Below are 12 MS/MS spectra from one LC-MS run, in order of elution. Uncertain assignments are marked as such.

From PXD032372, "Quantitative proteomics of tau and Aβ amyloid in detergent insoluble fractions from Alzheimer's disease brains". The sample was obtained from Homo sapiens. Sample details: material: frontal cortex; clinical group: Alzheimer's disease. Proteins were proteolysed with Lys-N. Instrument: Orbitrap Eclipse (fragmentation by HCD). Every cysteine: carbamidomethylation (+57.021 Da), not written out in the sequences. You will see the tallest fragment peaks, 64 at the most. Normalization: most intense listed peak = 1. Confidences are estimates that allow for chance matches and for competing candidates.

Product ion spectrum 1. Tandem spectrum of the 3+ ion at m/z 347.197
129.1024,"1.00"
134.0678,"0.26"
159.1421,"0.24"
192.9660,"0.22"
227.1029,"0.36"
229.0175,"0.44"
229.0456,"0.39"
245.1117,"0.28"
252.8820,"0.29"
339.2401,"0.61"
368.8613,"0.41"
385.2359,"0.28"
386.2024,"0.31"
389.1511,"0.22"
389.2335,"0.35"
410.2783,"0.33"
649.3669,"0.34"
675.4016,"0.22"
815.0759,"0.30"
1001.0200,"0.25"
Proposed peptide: KPIADAKAPE
Confidence: strong, 90%
Next best: none close
Bonds covered: 3 of 9
Precursor neutral mass: 1038.569 Da
Peak annotations: y2 +PE at 245.1117 | b3 +KPI at 339.2401 | b4 +A at 410.2783 | y2-H2O at 227.1029 | b8-H2O 2+ at 389.2335 | internal ADAK at 386.2024

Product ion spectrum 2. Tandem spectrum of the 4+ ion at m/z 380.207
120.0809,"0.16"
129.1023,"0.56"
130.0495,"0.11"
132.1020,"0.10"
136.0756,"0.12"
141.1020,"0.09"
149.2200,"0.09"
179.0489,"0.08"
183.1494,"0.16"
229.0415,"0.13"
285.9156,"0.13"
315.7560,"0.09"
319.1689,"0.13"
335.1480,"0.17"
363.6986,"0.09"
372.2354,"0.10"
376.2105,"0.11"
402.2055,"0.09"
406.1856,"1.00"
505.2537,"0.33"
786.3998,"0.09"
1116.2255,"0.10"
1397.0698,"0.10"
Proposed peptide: KVVGVKSEGEVARC
Confidence: strong, 90%
Next best: none close
Bonds covered: 4 of 13
Precursor neutral mass: 1516.799 Da
Peak annotations: y1 +C at 179.0489 | y2 +R at 335.1480 | y3 +A at 406.1856 | y4 +V at 505.2537

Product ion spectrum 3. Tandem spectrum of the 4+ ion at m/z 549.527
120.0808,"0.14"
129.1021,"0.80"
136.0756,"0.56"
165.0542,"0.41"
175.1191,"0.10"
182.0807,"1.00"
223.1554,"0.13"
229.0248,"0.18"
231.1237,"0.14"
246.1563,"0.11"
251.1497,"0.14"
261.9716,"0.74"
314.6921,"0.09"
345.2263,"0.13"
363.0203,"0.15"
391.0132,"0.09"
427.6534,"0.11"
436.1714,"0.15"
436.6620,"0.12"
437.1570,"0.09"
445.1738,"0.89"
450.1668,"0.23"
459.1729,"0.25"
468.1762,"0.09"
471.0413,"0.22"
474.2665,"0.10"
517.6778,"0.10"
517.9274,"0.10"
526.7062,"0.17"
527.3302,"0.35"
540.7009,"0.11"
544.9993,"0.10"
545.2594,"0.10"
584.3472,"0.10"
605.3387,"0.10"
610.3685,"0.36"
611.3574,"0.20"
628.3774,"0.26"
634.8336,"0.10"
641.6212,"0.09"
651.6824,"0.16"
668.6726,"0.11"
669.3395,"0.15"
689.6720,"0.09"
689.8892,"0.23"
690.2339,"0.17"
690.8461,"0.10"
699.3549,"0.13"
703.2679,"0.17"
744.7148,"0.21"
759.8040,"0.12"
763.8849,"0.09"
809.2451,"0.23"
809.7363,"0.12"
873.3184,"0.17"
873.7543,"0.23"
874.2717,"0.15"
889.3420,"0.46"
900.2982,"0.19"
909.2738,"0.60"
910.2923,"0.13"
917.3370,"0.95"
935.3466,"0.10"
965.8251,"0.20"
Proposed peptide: KIRETGERPSNEEIM[Oxidation]RFS
Confidence: strong, 90%
Next best: none close
Bonds covered: 6 of 17
Precursor neutral mass: 2194.079 Da
Peak annotations: y5 at 669.3395 | y17 3+ at 689.6720 | b4 at 527.3302 | b5 +T at 628.3774 | b5 2+ at 314.6921 | b11 2+ at 634.8336 | b12 2+ +E at 699.3549 | b13 2+ +E at 763.8849 | y5-CH4SO at 605.3387 | b5-H2O at 610.3685 | b5-NH3 at 611.3574 | b12-NH3 2+ at 690.8461 | immonium F at 120.0808

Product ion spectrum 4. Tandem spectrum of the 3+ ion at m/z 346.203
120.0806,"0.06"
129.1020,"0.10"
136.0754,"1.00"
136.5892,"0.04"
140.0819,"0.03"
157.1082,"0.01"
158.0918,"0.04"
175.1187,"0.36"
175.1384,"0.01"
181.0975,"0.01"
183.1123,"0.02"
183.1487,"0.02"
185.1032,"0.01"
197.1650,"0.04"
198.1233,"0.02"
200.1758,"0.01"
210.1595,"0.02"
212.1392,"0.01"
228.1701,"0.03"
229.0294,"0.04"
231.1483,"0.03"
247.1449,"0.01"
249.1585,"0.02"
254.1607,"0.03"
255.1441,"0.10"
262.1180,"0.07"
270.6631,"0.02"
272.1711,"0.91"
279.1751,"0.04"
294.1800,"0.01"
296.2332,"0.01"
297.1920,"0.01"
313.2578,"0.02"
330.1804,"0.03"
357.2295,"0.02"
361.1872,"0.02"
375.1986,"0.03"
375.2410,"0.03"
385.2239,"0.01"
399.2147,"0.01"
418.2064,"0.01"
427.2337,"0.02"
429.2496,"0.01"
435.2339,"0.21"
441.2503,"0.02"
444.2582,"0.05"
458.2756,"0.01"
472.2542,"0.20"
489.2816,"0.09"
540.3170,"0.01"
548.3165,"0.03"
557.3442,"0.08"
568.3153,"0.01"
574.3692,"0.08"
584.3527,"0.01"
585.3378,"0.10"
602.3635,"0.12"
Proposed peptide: KVFNLYPR
Confidence: very strong, 99%
Next best: none close
Bonds covered: 6 of 7
Precursor neutral mass: 1035.587 Da
Peak annotations: y1 +R at 175.1187 | y2 +P at 272.1711 | y2 2+ at 136.5892 | y3 +Y at 435.2339 | y4 +L at 548.3165 | b2 +KV at 228.1701 | b3 +F at 375.2410 | b4 +N at 489.2816 | b5 +L at 602.3635 | y1-H2O at 157.1082 | y1-NH3 at 158.0918 | y2-H2O at 254.1607 | y2-NH3 at 255.1441 | y3-NH3 at 418.2064 | b2-H2O at 210.1595 | b3-H2O at 357.2295 | b4-NH3 at 472.2542 | b5-H2O at 584.3527 | b5-NH3 at 585.3378 | a2 at 200.1758 | a5 at 574.3692 | internal VF at 247.1449 | internal FN at 262.1180 | internal VFN at 361.1872 | internal FNL at 375.1986 | immonium F at 120.0806 | immonium Y at 136.0754

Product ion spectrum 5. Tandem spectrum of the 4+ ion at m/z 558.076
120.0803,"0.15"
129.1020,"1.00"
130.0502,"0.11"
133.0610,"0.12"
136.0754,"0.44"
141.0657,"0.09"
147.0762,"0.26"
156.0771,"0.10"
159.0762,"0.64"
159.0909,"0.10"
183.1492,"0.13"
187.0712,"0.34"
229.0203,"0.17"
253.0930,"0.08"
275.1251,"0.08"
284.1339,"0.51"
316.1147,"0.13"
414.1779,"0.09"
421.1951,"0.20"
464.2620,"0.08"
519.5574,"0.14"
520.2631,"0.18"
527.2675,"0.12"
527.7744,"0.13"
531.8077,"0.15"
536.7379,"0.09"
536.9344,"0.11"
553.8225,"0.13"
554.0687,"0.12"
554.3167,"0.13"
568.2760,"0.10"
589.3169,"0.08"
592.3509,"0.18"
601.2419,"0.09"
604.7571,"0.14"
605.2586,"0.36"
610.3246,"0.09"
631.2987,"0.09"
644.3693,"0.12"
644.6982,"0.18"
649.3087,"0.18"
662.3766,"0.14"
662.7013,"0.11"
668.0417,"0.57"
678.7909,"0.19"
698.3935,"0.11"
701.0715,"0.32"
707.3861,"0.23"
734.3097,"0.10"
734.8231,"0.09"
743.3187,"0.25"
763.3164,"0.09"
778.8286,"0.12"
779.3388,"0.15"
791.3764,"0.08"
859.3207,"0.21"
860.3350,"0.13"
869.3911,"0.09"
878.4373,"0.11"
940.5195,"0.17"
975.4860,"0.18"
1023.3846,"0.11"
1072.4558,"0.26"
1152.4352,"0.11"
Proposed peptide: KVAGASRIIGVDINKDKFARA
Confidence: strong, 90%
Next best: none close
Bonds covered: 8 of 20
Precursor neutral mass: 2228.275 Da
Peak annotations: y4 at 464.2620 | y5 +K at 592.3509 | y6 +D at 707.3861 | y9 2+ +INK at 531.8077 | y10 2+ +D at 589.3169 | y18 3+ at 644.3693 | y19 3+ +A at 668.0417 | y20 3+ +V at 701.0715 | p-NH3 4+ at 553.8225 | immonium F at 120.0803 | p-NH3 4+ iso1 at 554.0687 | p-NH3 4+ iso2 at 554.3167 | y18 3+ iso1 at 644.6982

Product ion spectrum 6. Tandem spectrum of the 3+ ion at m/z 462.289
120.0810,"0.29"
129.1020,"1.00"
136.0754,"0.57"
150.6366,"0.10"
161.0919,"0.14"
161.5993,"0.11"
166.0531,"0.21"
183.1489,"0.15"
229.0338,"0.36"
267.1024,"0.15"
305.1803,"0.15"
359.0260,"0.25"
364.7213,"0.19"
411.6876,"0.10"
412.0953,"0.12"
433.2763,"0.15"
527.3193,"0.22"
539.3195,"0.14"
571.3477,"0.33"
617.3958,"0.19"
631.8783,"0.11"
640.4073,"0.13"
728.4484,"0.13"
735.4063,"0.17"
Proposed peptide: KVLDALQAIKTKG
Confidence: strong, 90%
Next best: none close
Bonds covered: 5 of 12
Precursor neutral mass: 1383.845 Da
Peak annotations: y3 +TKG at 305.1803 | y4 +K at 433.2763 | y6 +AI at 617.3958 | b5 at 527.3193 | b6 +L at 640.4073 | y7-NH3 2+ at 364.7213

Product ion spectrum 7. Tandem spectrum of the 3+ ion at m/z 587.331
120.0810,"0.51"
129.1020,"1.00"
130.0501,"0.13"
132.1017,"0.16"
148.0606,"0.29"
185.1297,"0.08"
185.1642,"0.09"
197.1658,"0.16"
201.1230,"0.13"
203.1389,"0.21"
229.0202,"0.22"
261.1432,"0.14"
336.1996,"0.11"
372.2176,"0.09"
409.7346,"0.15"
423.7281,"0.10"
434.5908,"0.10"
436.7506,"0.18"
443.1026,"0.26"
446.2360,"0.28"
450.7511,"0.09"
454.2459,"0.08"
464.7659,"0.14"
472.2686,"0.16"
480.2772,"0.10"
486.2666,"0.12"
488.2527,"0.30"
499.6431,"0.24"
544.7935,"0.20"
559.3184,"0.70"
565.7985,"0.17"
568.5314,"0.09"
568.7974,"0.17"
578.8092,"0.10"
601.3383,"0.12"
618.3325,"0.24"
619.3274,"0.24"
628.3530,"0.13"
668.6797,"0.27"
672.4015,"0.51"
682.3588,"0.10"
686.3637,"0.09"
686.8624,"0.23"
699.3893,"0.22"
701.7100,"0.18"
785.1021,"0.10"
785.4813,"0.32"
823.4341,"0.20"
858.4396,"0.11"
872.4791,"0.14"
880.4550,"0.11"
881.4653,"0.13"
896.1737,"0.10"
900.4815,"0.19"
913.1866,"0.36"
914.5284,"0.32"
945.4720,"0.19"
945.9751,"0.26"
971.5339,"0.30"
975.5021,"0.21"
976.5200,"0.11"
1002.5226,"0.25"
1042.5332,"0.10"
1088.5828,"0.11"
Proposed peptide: KRASGQAFELILSPRS
Confidence: strong, 90%
Next best: none close
Bonds covered: 7 of 15
Precursor neutral mass: 1758.971 Da
Peak annotations: y4 at 446.2360 | y5 +L at 559.3184 | y6 +I at 672.4015 | y7 +L at 785.4813 | y8 +E at 914.5284 | b6 at 628.3530 | b7 +A at 699.3893 | b8 2+ +F at 423.7281 | b9 +E at 975.5021 | b9 2+ at 488.2527 | b10 +L at 1088.5828 | b10 2+ at 544.7935 | b11 2+ +I at 601.3383 | b7-NH3 at 682.3588 | immonium F at 120.0810

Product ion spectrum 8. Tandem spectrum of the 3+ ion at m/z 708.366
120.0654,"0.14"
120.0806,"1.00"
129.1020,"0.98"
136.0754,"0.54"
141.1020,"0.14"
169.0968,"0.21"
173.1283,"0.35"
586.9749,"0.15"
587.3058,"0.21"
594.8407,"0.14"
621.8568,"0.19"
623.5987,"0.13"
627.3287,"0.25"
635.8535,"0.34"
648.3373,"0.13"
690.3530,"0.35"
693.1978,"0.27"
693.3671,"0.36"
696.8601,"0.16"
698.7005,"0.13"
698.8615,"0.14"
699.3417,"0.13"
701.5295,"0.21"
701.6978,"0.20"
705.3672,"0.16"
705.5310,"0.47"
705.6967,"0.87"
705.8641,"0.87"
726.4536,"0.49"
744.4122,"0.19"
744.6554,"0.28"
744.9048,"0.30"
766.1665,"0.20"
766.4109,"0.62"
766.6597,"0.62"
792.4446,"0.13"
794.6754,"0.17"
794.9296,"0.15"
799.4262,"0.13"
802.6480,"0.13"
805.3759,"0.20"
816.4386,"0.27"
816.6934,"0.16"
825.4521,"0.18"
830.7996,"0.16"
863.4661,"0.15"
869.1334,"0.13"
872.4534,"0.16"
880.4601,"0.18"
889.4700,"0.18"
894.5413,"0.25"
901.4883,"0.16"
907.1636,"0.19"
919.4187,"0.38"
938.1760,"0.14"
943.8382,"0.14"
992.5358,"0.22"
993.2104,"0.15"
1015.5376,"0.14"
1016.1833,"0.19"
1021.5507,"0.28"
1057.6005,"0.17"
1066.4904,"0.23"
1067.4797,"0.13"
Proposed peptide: KNAVITVPAYFNDSQRQAT
Confidence: strong, 90%
Next best: none close
Bonds covered: 7 of 18
Precursor neutral mass: 2122.076 Da
Peak annotations: y1 +T at 120.0654 | y6 at 690.3530 | y7 +D at 805.3759 | y8 +N at 919.4187 | y9 +F at 1066.4904 | b7 at 726.4536 | b9 +PA at 894.5413 | b10 +Y at 1057.6005 | immonium F at 120.0806 | immonium Y at 136.0754

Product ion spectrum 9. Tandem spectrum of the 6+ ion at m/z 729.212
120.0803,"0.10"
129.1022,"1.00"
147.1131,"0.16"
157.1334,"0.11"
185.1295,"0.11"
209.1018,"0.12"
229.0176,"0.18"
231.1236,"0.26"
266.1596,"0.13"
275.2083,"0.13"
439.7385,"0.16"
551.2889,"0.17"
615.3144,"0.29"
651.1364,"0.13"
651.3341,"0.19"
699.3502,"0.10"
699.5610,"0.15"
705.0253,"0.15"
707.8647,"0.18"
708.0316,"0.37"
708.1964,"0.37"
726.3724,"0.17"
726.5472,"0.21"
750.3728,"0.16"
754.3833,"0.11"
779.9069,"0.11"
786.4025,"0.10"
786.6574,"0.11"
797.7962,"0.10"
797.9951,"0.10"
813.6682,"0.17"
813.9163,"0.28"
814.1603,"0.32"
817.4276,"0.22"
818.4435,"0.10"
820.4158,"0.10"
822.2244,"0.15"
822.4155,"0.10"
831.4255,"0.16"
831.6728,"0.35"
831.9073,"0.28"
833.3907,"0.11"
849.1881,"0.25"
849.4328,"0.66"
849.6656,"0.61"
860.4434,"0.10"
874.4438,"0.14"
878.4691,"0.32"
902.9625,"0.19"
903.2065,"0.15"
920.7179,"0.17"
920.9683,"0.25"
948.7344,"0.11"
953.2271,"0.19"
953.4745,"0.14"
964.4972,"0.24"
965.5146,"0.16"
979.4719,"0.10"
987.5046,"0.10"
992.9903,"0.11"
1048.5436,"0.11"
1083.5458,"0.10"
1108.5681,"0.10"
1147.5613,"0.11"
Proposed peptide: KHALLEADVAAHQDRIDGITIQARQFQDAGHFDAENIKK
Confidence: strong, 90%
Next best: none close
Bonds covered: 11 of 38
Precursor neutral mass: 4369.228 Da
Peak annotations: y1 +K at 147.1131 | y2 +K at 275.2083 | y7 at 817.4276 | y8 +F at 964.4972 | y9 2+ +H at 551.2889 | y11 2+ +AG at 615.3144 | y19 2+ at 1108.5681 | y38 6+ at 707.8647 | b2 +KH at 266.1596 | b8 at 878.4691 | b8 2+ at 439.7385 | b14 2+ at 750.3728 | y1-H2O at 129.1022 | y9-H2O at 1083.5458 | y17-NH3 2+ at 979.4719 | p-NH3 6+ at 726.3724 | immonium F at 120.0803 | y38 6+ iso1 at 708.0316 | y38 6+ iso2 at 708.1964

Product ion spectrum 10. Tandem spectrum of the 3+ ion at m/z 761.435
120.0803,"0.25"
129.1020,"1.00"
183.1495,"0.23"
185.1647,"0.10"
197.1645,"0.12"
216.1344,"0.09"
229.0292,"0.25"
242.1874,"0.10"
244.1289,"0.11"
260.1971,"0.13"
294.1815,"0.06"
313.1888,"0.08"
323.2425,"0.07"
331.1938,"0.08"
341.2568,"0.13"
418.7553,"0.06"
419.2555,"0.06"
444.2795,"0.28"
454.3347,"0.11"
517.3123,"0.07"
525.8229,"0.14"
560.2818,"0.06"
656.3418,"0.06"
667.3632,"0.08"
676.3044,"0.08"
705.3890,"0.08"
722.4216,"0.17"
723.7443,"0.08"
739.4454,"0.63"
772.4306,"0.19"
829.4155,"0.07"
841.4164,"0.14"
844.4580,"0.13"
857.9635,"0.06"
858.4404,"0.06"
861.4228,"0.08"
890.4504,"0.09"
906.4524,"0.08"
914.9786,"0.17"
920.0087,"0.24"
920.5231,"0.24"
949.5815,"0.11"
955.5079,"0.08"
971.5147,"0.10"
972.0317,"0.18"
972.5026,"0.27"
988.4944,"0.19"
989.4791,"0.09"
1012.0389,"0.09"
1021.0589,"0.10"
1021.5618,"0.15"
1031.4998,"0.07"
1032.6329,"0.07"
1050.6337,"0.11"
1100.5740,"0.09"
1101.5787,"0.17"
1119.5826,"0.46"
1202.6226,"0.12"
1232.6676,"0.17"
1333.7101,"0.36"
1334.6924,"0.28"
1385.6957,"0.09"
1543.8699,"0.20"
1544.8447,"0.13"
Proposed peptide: KLVINGNPITIFQERDPSKI
Confidence: very strong, 99%
Next best: none close
Bonds covered: 13 of 19
Precursor neutral mass: 2281.283 Da
Peak annotations: y2 +KI at 260.1971 | y4 +PS at 444.2795 | y7 +ERD at 844.4580 | y8 +Q at 972.5026 | y9 +F at 1119.5826 | y10 +I at 1232.6676 | y11 +T at 1333.7101 | y11 2+ at 667.3632 | y13 +PI at 1543.8699 | y13 2+ at 772.4306 | y15 2+ +GN at 857.9635 | y16 2+ +N at 914.9786 | y17 2+ +I at 971.5147 | y18 2+ +V at 1021.0589 | b2 +KL at 242.1874 | b3 +V at 341.2568 | b4 +I at 454.3347 | b7 +NGN at 739.4454 | b8 2+ +P at 418.7553 | b9 +I at 949.5815 | b10 +T at 1050.6337 | b10 2+ at 525.8229 | b16 2+ at 920.0087 | b18 2+ +PS at 1012.0389 | y9-H2O at 1101.5787 | y16-NH3 2+ at 906.4524 | b3-H2O at 323.2425 | b7-NH3 at 722.4216 | b10-H2O at 1032.6329 | b10-NH3 2+ at 517.3123 | internal SK at 216.1344 | internal PSK at 313.1888 | immonium F at 120.0803 | b8 2+ iso1 at 419.2555 | y18 2+ iso1 at 1021.5618

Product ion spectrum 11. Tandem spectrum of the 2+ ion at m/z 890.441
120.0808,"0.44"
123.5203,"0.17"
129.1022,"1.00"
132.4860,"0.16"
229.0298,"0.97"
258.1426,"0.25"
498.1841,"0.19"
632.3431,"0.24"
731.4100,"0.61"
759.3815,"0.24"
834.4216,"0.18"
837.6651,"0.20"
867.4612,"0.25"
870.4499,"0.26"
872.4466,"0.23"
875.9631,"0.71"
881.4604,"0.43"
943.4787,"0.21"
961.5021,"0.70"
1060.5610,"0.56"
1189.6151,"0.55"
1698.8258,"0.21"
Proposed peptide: KGADFLVTEVENGGSLGS
Confidence: strong, 90%
Next best: none close
Bonds covered: 5 of 17
Precursor neutral mass: 1778.867 Da
Peak annotations: b6 at 632.3431 | b7 +V at 731.4100 | b9 +TE at 961.5021 | b10 +V at 1060.5610 | b11 +E at 1189.6151 | y3-H2O at 258.1426 | immonium F at 120.0808

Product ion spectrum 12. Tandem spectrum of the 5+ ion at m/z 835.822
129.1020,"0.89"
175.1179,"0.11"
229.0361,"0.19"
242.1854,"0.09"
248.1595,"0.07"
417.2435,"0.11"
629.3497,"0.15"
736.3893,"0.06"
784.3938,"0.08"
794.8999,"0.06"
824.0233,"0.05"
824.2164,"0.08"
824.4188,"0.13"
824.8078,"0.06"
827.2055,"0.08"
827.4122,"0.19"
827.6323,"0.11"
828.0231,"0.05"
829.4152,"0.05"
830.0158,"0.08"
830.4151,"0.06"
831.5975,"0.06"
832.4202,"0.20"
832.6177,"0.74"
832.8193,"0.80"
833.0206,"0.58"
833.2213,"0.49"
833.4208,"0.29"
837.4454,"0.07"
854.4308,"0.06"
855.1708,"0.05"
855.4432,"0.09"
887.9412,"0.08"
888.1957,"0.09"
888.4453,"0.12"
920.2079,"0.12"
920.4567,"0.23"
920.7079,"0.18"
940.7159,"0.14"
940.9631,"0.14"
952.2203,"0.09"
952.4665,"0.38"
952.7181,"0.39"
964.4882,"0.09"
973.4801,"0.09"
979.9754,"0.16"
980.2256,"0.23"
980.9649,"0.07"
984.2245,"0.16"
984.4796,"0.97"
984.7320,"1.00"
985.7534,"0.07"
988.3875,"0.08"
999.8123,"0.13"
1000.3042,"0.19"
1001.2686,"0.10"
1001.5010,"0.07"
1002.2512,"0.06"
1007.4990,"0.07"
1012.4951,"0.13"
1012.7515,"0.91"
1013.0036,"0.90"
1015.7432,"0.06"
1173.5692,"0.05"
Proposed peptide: KLQEEMLQREEAENTLQSFRQDVDNASLARLDLER
Confidence: weak, 60%
Next best: something else, weak, 40%
Precursor neutral mass: 4174.074 Da
Peak annotations: y1 +R at 175.1179 | y3 +LE at 417.2435 | y11 2+ at 629.3497 | y13 2+ +VD at 736.3893 | y22 3+ at 854.4308 | b2 +KL at 242.1854 | b24 3+ at 973.4801 | b7-NH3 at 855.4432 | p-NH3 5+ at 832.4202 | p-NH3 5+ iso1 at 832.6177 | p-NH3 5+ iso2 at 832.8193 | p-NH3 5+ iso3 at 833.0206